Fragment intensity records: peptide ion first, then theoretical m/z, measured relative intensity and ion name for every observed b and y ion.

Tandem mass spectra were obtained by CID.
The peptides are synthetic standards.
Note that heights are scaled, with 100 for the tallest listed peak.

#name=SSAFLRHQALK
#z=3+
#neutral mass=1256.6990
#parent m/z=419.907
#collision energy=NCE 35
542.325 100 = y9++
585.841 34 = y10++
506.806 28 = y8++
433.272 11 = y7++
556.304 11 = b10++
175.071 9 = b2
147.113 7 = y1
376.730 7 = y6++
499.762 5 = b9++
260.197 2 = y2
331.234 2 = y3
393.177 2 = b4
400.214 2 = b7++
459.293 2 = y4
464.243 2 = b8++
596.352 2 = y5
230.150 1 = y4++
246.108 1 = b3

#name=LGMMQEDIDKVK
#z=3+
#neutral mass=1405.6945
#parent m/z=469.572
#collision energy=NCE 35
647.312 100 = y11++
618.802 54 = y10++
553.282 19 = y9++
487.761 4 = y8++
171.113 3 = b2
302.153 3 = b3
359.211 3 = y6++
489.303 3 = y4
423.732 2 = y7++
805.322 2 = b7
374.276 1 = y3
561.252 1 = b5
602.387 1 = y5

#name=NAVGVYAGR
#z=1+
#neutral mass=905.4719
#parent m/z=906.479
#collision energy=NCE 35
622.331 100 = y6
721.399 95 = y7
792.436 95 = y8
466.241 86 = y4
342.177 74 = b4
441.246 60 = b5
604.309 51 = b6
565.309 40 = y5
285.156 35 = b3
675.346 35 = b7
303.178 28 = y3
732.367 20 = b8

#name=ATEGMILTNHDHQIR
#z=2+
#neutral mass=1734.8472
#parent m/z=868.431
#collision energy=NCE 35
553.320 100 = y4
1020.497 85 = y8
1133.581 83 = y9
1183.541 65 = b11
717.867 52 = y12++
919.449 40 = y7
805.406 35 = y6
668.347 32 = y5
782.388 22 = y13++
1246.665 22 = y10
623.836 18 = y10++
1561.743 15 = b14
567.294 13 = y9++
416.262 12 = y3
1068.514 12 = b10
1320.600 10 = b12
288.203 8 = y2
603.281 8 = b6
832.912 8 = y14++
490.197 7 = b5
689.356 7 = y11++
1448.659 7 = b13
716.365 5 = b7
781.375 5 = b14++
817.412 5 = b8
724.833 3 = b13++
1377.706 3 = y11
1434.727 3 = y12
510.752 2 = y8++
931.455 2 = b9

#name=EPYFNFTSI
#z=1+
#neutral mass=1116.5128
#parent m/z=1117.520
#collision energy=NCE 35
798.346 100 = b6
899.393 89 = b7
986.425 78 = b8
728.361 44 = y6
651.277 33 = b5
891.425 33 = y7
537.234 22 = b4
581.293 22 = y5
988.477 11 = y8

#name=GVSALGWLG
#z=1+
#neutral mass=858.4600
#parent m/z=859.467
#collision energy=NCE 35
784.435 100 = b8
671.351 55 = b7
428.250 7 = b5
703.377 7 = y7
485.272 5 = b6
545.308 4 = y5
616.345 3 = y6

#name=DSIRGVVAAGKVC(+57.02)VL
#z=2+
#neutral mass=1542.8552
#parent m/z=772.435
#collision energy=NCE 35
869.484 100 = b9
727.410 92 = b7
714.921 86 = y14++
798.447 64 = b8
706.888 59 = b14++
1054.600 55 = b11
1153.669 49 = b12
577.338 47 = b12++
657.353 47 = b13++
926.505 45 = b10
628.341 33 = b6
675.386 22 = y6
817.460 18 = y8
746.423 16 = y7
527.804 13 = b11++
472.251 12 = b4
1228.719 10 = y12
391.201 9 = y3
618.364 9 = y5
671.405 9 = y13++
916.528 9 = y9
316.150 8 = b3
1072.618 8 = y11
529.273 6 = b5
614.863 6 = y12++
373.715 5 = y7++
490.269 5 = y4
508.302 3 = y10++
399.727 2 = b8++
409.234 2 = y8++
435.246 2 = b9++
1015.597 2 = y10
458.768 1 = y9++
463.756 1 = b10++